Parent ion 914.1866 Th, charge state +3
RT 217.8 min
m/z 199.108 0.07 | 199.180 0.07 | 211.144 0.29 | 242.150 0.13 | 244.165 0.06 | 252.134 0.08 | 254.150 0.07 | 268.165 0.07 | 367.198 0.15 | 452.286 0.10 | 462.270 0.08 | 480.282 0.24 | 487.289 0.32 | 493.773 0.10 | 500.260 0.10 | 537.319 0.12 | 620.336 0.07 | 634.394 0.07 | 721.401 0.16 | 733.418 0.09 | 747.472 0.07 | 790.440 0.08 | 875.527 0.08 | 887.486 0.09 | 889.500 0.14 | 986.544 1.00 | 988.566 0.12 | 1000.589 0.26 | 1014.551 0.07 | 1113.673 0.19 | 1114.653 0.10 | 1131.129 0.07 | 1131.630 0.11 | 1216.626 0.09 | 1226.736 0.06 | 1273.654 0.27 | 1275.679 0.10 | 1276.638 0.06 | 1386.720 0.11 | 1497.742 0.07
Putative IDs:
  LPPTAPGVGPLLLQLGTEPPAPHPGVSK (secure)
Modified residues: none; Elemental formula: C127H206N32O35; Calculated monoisotopic mass: 2739.5323 Da; Protein: SH3 and multiple ankyrin repeat domains protein 1 (SHANK1, Q9Y566); Organism: Homo sapiens; Neutral mass: 2739.538 Da; Order not fixed by the main ion series: L1-P2, P3-A5, P6-V8, T17-E18, P20-A21, P22-H23, P24-K28
Assigned peaks: 487.289 y5, 721.401 y7, 889.500 y9, 986.544 y10, 493.773 y10^2, 1216.626 y12, 1273.654 y13, 1386.720 y14, 1131.129 y23^2, 211.144 b2, 480.282 b5, 733.418 b8, 790.440 b9, 887.486 b10, 1000.589 b11, 1113.673 b12, 1226.736 b13, 1497.742 y15-NH3, 462.270 b5-H2O, 452.286 a5, 199.108 internal-PT, 242.150 internal-LQ, 254.150 internal-PGV, 268.165 internal-GPL, 367.198 internal-PPTA, 500.260 internal-PPAPH, 1131.630 y23^2+i

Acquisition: Source organism: Homo sapiens. Conditions of this sample: material: cell line; strain: HEYA8. Digestion enzyme: trypsin. Fragmentation by HCD.